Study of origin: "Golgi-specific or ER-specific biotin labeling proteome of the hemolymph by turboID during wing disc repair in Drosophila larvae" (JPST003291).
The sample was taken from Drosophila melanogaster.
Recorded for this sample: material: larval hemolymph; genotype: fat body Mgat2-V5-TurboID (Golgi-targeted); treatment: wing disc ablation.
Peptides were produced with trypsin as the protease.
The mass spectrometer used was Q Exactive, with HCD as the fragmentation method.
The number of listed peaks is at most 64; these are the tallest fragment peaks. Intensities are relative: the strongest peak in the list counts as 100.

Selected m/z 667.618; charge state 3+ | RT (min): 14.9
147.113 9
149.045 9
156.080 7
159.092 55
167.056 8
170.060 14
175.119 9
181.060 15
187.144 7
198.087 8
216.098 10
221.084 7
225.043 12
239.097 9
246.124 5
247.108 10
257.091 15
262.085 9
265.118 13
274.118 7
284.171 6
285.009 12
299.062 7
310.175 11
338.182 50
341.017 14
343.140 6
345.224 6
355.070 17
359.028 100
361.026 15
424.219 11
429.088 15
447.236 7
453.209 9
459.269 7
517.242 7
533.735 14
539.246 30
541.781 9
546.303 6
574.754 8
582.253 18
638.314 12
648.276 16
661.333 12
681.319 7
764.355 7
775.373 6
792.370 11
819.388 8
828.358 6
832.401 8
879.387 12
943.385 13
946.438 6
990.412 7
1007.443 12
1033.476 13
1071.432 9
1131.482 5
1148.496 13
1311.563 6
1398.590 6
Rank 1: WSSQNSYDSNGHVN(+0.98)NYK
Probability: 95%
Modified residues: deamidation on N14
Elemental formula: C85H117N25O32
Monoisotopic mass: 1999.8296 Da
Explained intensity: 28%
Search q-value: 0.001
Protein match: Fondue, isoform B (fon, Q9VIX7)
Protein positions: 522-538
Observed mass: 1999.832 Da
Matched peaks: 147.113 = y1, 310.175 = y2, 424.219 = y3, 539.246 = y4, 638.314 = y5, 775.373 = y6, 832.401 = y7, 946.438 = y8, 1033.476 = y9, 517.242 = y9²⁺, 1148.496 = y10, 574.754 = y10²⁺, 1311.563 = y11, 1398.590 = y12, 274.118 = b2, 1131.482 = y10-NH3, 343.140 = b3-H2O, 246.124 = a2, 159.092 = imm. W